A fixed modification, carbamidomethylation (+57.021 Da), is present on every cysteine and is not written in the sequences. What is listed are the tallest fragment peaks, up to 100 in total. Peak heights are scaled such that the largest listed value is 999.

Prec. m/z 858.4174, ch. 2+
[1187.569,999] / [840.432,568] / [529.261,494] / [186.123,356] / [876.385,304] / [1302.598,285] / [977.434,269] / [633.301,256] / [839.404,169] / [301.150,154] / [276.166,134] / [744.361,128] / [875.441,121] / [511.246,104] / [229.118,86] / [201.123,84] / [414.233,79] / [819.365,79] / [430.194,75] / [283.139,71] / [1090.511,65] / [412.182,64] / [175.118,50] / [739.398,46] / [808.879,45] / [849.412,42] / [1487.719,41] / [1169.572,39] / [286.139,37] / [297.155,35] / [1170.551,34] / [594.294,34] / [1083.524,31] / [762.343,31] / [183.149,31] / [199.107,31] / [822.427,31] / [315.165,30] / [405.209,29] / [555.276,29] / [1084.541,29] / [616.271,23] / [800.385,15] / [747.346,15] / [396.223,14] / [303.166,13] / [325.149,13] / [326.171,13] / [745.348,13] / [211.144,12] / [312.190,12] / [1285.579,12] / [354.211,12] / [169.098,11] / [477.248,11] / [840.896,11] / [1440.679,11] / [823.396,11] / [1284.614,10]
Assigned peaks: 175.12 y1, 276.17 y2, 405.21 y3, 633.30 y5, 762.34 y6, 819.37 y7, 876.39 y8, 977.43 y9, 1090.51 y10, 1187.57 y11, 594.29 y11^2, 1302.60 y12, 1487.72 y14, 744.36 y14^2, 808.88 y15^2, 229.12 b2, 286.14 b3, 414.23 b4, 529.26 b5, 739.40 b7, 1083.52 b11, 1440.68 b14, 616.27 y5-NH3, 1169.57 y11-H2O, 1170.55 y11-NH3, 1285.58 y12-NH3, 396.22 b4-H2O, 511.25 b5-H2O, 822.43 b8-H2O, 201.12 a2, 849.41 precursor-H2O^2, 183.15 internal PL-CO, 186.12 internal GK, 211.14 internal PL, 297.16 internal EGK-H2O, 301.15 internal GKD, 312.19 internal PLT, 315.17 internal EGK, 326.17 internal DPL, 430.19 internal EGKD, 555.28 internal PLTGGE
Candidate: VEGKDPLTGGEPMETR (99%)
Modified residues: none
Theoretical neutral mass: 1714.8196 Da
Error: +0.4 ppm
Matched intensity: 80%
Bond coverage: 14 of 15
Protein: Nitrite oxidoreductase beta subunit (nxrB, U6BKS5)
Protein positions: 240-255

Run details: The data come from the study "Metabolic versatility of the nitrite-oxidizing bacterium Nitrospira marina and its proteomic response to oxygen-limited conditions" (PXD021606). Sample: Nitrospira marina Nb-295. The proteins had been digested by trypsin. Spectra from Q Exactive.